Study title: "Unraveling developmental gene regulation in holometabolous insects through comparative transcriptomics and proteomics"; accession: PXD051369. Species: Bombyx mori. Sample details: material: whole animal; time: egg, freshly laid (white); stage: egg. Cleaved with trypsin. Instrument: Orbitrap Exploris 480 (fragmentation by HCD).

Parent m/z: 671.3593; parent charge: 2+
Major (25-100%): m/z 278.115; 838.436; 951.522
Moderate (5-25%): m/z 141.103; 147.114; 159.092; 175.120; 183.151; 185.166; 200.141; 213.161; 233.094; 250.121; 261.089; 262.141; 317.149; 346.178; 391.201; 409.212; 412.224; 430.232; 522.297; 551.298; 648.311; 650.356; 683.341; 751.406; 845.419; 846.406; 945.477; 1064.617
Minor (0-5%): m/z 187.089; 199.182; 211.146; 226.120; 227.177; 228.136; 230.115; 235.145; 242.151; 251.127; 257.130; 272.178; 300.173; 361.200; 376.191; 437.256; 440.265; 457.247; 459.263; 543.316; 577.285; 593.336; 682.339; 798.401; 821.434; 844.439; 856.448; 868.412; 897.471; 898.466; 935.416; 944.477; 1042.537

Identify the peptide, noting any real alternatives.
YNILSTGALFDK (confidence 0.99)

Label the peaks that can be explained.
278.12,b2
838.44,y8
951.52,y9
261.09,b2-NH3
391.20,b3
409.21,y3
147.11,y1
250.12,a2
262.14,y2
522.30,y4
751.41,y7
650.36,y6
1064.62,y10
317.15,int(STGA)
200.14,int(NI-CO)
242.15,int(GAL)
228.14,int(NI)
199.18,int(IL-CO)
230.12,int(TGA)
227.18,int(IL)
593.34,y5
376.19,int(LFD)
Another precursor seems to contribute: IVSM(+15.99)HALSPIVYMNYVR [z=3] - y1 175.12, b2 213.16, y3 437.26, y4 551.30, y5 682.34, y7 944.48